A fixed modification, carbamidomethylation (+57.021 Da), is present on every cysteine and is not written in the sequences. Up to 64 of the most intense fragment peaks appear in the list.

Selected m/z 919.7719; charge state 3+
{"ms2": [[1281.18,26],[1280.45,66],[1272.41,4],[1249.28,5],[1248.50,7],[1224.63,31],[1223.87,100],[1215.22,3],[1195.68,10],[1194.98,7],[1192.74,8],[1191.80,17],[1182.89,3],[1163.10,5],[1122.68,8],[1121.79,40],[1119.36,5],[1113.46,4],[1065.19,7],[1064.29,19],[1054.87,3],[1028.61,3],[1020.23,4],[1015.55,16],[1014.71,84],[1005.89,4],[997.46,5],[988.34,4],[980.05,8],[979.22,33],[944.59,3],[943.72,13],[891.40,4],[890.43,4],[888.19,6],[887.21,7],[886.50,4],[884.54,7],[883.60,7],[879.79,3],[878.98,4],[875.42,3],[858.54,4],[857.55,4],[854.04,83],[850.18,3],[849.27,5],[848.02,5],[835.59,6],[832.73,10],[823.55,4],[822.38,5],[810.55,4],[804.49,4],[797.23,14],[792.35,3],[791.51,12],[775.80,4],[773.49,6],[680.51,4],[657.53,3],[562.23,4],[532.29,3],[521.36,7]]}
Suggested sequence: VVIGM(+15.99)DVAASEFYSEDKTYDLNFK (high)
Molecular formula: C124H185N27O42S | Monoisotopic mass: 2756.2891 Da | Intensity explained: 59% | Bonds covered: 11 of 23 | Measured neutral mass: 2756.294 Da
Matched peaks:
y4 521.36
y8 1028.61
y13++ 835.59
y15++ 943.72
y16++ 979.22
y17++ 1014.71
y18++ 1064.29
y19++ 1121.79
y20++ 1194.98
y20+++ 797.23
y21++ 1223.87
y22++ 1280.45
y22+++ 854.04

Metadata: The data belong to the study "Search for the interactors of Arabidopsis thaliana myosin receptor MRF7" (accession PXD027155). Sample species: Arabidopsis thaliana. Sample conditions: strain: Col-0; material: whole seedlings; genotype: overexpression of GFP-MRF7; treatment: GFP-Trap pull-down; time: 2 weeks; medium: half-strength MS agar; extract: GFP-Trap co-immunoprecipitate, in-gel trypsin digest. Proteolytic enzyme: trypsin. Acquisition details: instrument LTQ Orbitrap Velos, fragmentation CID. Fragment tolerance: 0.5 m/z.